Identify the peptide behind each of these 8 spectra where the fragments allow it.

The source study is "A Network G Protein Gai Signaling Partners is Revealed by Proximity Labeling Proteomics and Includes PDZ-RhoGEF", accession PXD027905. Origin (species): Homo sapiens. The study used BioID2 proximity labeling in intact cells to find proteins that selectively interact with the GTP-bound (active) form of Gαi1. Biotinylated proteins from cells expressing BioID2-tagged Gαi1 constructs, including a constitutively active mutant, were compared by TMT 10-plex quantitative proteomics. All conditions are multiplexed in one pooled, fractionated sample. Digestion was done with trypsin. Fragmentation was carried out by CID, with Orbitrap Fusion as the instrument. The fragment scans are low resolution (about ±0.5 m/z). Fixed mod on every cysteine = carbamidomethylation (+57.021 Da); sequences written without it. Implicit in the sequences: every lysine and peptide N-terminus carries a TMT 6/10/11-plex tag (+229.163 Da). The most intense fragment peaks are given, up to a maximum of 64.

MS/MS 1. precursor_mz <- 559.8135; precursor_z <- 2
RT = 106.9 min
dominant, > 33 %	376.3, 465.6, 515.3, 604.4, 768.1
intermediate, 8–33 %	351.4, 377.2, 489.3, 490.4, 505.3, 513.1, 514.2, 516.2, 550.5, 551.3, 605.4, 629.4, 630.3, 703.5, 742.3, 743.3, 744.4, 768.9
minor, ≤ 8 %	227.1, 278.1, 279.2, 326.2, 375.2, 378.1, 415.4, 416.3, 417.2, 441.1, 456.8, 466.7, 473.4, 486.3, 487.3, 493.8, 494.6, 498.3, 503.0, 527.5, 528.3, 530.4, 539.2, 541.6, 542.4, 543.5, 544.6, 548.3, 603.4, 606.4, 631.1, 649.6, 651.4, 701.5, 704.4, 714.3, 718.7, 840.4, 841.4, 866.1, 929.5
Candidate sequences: unassigned

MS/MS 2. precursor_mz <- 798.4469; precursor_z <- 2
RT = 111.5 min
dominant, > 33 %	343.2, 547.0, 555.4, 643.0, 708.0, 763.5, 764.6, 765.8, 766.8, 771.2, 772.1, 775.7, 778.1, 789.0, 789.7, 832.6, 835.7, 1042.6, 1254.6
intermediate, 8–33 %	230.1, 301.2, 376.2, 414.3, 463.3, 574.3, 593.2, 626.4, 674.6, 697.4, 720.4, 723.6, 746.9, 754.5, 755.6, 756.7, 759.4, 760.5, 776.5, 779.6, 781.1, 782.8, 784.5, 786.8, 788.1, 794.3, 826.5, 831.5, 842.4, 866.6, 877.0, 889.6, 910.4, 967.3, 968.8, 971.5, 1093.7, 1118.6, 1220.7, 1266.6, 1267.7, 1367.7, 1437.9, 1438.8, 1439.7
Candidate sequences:
- AICIDPAYSK	fairly confident
Theoretical neutral mass: 1594.8795 Da
Protein's organism: Homo sapiens
Annotated peaks:
301.2 → b_1
376.2 → y_1
414.3 → b_2
463.3 → y_2
574.3 → b_3
626.4 → y_3
697.4 → y_4
784.5 → b_5-18
789.7 → precursor-18^2
794.3 → y_5
1220.7 → b_9

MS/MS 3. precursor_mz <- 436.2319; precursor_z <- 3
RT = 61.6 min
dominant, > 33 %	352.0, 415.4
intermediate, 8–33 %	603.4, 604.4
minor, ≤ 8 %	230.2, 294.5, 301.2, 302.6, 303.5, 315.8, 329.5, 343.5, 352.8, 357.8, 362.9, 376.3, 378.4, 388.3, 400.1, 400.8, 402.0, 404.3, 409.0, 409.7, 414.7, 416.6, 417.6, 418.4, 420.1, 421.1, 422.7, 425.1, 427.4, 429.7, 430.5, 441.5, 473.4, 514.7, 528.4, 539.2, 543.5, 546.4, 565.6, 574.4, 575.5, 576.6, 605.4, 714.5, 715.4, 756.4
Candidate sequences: none found

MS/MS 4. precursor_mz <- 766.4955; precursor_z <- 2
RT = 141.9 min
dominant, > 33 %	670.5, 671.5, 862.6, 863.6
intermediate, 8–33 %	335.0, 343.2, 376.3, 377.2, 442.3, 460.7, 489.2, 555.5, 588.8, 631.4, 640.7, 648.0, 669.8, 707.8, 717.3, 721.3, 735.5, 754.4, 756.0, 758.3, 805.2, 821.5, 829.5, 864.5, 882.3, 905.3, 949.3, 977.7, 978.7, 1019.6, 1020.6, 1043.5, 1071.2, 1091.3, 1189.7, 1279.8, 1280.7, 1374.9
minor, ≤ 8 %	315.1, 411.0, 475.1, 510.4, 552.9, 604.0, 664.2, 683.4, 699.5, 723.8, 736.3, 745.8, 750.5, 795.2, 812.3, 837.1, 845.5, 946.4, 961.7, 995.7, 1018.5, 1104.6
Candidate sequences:
- LVLDPYLLK	leaning
Annotated peaks:
343.2 → b_1
376.3 → y_1
377.2 → y_1 13C
442.3 → b_2
489.2 → y_2 or y_6^2
555.5 → b_3
670.5 → b_4
671.5 → b_4 13C
750.5 → b_5-17
845.5 → y_5-17
862.6 → y_5
863.6 → y_5 13C
977.7 → y_6
1043.5 → b_7
1189.7 → y_8

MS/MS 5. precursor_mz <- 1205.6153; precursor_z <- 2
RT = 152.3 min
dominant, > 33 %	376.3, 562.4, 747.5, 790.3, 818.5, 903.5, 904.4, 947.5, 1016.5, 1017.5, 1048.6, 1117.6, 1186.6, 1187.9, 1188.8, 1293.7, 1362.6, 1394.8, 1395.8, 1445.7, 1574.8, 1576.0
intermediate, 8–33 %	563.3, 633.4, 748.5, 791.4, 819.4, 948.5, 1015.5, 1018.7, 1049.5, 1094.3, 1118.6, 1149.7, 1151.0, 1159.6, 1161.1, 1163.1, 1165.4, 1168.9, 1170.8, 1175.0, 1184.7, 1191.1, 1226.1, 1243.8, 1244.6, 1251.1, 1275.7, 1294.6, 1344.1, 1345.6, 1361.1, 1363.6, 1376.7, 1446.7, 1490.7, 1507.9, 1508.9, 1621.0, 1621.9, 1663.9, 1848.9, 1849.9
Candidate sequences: no confident match

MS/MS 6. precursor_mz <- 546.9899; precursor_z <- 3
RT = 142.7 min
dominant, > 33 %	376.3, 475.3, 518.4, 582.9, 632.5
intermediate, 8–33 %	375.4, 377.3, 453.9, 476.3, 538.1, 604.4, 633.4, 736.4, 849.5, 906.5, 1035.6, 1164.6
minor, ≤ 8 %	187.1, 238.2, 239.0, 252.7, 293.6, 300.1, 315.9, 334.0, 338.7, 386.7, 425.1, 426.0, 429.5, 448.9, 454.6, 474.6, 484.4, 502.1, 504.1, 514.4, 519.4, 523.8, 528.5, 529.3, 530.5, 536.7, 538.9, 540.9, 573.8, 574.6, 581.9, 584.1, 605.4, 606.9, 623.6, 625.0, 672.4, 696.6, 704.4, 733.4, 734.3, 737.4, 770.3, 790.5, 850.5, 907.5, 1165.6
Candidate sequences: no peptide assigned

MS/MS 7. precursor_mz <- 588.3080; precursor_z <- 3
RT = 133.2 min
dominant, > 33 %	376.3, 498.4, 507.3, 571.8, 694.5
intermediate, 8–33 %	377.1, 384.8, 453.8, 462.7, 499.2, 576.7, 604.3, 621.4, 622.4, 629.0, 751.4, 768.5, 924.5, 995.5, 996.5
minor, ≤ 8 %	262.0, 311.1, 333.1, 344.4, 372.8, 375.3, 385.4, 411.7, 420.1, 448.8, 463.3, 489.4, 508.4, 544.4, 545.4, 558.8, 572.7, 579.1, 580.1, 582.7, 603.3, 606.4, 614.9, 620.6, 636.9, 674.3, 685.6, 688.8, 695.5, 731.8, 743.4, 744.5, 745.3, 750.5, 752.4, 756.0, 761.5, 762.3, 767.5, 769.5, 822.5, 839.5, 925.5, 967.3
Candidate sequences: no confident match

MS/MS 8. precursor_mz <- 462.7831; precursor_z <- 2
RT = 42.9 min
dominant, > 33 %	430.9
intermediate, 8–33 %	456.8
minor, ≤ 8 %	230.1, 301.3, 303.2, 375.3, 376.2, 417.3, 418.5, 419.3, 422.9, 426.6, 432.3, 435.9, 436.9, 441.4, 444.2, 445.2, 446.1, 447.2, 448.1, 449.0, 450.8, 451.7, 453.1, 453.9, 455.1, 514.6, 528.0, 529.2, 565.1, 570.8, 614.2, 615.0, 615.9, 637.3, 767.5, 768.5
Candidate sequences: unknown